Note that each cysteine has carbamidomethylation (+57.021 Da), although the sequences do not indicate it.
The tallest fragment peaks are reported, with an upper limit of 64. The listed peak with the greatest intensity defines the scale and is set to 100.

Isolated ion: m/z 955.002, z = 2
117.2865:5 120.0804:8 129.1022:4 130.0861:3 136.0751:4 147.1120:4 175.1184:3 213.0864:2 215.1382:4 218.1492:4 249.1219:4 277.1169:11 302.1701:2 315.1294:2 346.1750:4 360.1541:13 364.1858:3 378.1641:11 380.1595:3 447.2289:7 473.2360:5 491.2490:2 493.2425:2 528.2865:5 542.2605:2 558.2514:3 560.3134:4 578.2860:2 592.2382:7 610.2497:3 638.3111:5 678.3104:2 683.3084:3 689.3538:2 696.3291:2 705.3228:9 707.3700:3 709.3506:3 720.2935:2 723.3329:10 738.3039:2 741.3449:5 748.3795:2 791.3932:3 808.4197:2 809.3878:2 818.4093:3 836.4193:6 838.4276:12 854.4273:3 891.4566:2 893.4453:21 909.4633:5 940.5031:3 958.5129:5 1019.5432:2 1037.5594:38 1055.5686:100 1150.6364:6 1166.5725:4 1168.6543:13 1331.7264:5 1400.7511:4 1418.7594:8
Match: unidentified
Measured neutral mass: 1907.989 Da

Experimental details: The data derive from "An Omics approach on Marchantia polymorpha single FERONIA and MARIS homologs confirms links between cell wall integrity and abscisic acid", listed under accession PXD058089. The sample was taken from Marchantia polymorpha. Experimental condition: run type: fraction series; material: thallus with rhizoids; pooled conditions: Tak-1, Tak-2, Mpfer-1, Mpmri-1; extract: strong cation exchange fractionation; fraction: SCX fraction 5. The protease here was trypsin. Recorded with HCD fragmentation (instrument: Q Exactive Plus).